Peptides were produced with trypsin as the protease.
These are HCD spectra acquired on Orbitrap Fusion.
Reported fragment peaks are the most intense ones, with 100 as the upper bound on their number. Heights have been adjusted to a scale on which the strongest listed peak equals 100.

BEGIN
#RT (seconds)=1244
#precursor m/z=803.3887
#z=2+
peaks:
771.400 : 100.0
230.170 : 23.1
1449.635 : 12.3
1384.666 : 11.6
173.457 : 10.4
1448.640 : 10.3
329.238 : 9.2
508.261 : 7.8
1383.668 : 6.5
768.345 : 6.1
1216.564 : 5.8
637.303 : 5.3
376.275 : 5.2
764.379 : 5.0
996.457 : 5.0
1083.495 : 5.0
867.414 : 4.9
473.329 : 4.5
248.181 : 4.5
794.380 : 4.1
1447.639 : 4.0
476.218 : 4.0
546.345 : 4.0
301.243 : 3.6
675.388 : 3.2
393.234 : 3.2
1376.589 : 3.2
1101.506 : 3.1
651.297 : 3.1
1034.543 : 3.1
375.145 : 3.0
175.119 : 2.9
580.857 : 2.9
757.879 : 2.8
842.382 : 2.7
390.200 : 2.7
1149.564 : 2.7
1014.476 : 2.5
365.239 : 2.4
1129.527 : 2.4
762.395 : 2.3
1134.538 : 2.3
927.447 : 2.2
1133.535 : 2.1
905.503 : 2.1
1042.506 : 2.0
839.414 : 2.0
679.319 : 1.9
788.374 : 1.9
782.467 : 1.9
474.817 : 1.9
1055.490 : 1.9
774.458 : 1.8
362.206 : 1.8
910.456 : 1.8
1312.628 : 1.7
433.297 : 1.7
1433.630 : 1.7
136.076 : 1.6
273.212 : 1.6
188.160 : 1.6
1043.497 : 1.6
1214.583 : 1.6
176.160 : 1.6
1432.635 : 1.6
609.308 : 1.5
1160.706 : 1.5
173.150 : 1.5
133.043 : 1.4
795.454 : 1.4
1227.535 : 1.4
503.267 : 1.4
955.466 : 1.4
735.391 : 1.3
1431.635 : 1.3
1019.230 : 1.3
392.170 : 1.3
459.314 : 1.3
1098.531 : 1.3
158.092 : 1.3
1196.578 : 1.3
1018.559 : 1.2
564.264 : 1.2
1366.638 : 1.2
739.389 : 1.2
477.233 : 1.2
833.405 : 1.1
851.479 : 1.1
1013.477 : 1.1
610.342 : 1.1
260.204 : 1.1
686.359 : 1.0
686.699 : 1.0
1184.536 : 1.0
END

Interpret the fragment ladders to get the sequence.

The uncharged mass of the precursor at m/z 803.3887 (2+) is 1604.763 Da.

y ladder (C-terminus first), start = water + proton (19.018):
y1 175.119: +156.101 = R
y3 392.170: +217.051 = maybe C(+57.02) + G; order not shown
y? 679.319: +287.149 = maybe M + R; order not shown
y? 842.382: +163.063 = Y
y? 955.466: +113.084 = L/I
y? 1042.506: +87.040 = S
y? 1129.527: +87.021 = S
y? 1216.564: +87.037 = S
Subtract the last y ion from the whole peptide (MH+): 389.21 = C(+57.02) with the terminal +229.16

From the N-terminus, the b series, with one proton (1.007) as its origin:
b1 390.200: +389.193 = C(+57.02) with the terminal +229.16
b2 477.233: +87.033 = S
b3 564.264: +87.031 = S
b4 651.297: +87.033 = S
b5 764.379: +113.082 = L/I
b6 927.447: +163.068 = Y
b7 1014.476: +87.029 = S
b8 1101.506: +87.030 = S
b9 1214.583: +113.077 = L/I
b11 1431.635: +217.052 = maybe C(+57.02) + G; order not shown
Beyond the last b ion, up to the whole peptide (MH+, less water): 156.12 = R

Combined: [TMT6plex]-C[Carbamidomethyl]SSSLYSSL<217.052>R. These steps give only the mass of each gap. Leu and Ile weigh the same, so both are written L.

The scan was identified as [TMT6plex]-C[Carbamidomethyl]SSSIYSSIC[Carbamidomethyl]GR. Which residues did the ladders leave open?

Gap 217.052 -> C[Carbamidomethyl]G (217.052)
The whole peptide comes to 1604.749 Da, against 1604.763 measured.

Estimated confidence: high
Ions assigned:
ion	m/z
y_1	175.119
y_3	392.170
y_6	679.319
y_7	842.382
y_8	955.466
y_9	1042.506
y_10	1129.527
y_11	1216.564
b_1	390.200
b_2	477.233
b_3	564.264
b_4	651.297
b_5	764.379
b_6	927.447
b_7	1014.476
b_8	1101.506
b_9	1214.583
b_11	1431.635
y_1-NH3	158.092
y_3-NH3	375.145
b_7-H2O	996.457
b_8-H2O	1083.495
b_9-H2O	1196.578
a_1	362.206
precursor-H2O++	794.380
Imm-C(cam)	133.043
Imm-Y	136.076
intact tag	230.170
b_11 M+1	1432.635
b_11 M+2	1433.630
Likely also present: [TMT6plex]-YDEMVESM[Oxidation]K[TMT6plex], charge 2, m/z 803.40; its peaks: y_1 376.275, b_2 508.261, y_3 610.342, b_3 637.303, y_4 739.389, b_4 768.345, b_5 867.414, y_7 1098.531